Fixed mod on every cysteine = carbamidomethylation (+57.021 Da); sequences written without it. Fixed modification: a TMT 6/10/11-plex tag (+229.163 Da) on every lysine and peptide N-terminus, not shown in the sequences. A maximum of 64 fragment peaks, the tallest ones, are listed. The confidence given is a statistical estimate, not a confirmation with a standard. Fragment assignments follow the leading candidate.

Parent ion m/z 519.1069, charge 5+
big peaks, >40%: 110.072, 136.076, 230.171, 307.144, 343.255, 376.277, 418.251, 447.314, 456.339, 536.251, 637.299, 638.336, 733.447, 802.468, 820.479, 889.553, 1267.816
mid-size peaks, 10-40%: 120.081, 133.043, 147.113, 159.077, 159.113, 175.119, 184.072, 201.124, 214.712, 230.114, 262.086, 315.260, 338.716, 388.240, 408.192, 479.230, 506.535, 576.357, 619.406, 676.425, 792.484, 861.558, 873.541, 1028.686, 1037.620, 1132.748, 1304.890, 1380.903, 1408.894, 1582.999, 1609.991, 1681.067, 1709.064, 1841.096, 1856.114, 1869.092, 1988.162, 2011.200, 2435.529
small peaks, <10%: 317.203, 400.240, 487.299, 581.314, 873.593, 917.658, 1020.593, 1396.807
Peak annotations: y1 at 376.277 | y2 at 447.314 | y3 at 576.357 | y8 at 1396.807 | y12 at 2011.200 | b1 at 317.203 | b2 at 418.251 | b3 at 581.314 | b4 at 638.336 | b9 at 1609.991 | b10 at 1709.064 | b11 at 1869.092 | b2-H2O at 400.240 | a10 at 1681.067 | a11 at 1841.096 | int TKGK at 873.593 | F immonium at 120.081 | C(cam) immonium at 133.043 | Y immonium at 136.076 | tag ion at 230.171
Ranking: {"STYGVTKGKVCFEAK": "secure, 99%"}
Theoretical neutral mass: 2590.4964 Da
Mass error: +0.7 ppm
Explained intensity: 31%
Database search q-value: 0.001
Protein match: Heterogeneous nuclear ribonucleoprotein U-like protein 2 (HNRNPUL2, Q1KMD3)
Position in protein: 283-297
Neutral mass: 2590.498 Da
Order taken from the database: V5-K7, G8-K9

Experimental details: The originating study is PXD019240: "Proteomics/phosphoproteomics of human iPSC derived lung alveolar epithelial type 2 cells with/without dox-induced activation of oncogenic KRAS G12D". The sample derives from Homo sapiens. Experimental condition: strain: iPSC line with NKX2-1 GFP and SFTPC tdTomato reporters; material: iPSC-derived alveolar epithelial type 2 cells; genotype: doxycycline-inducible KRAS G12D in AAVS1; extract: whole proteome; tmt mix: doxycycline vs vehicle. Protein digestion was performed with trypsin. Spectrometer: Q Exactive HF-X. The software merged each recognised isotope cluster into one peak at charge 1.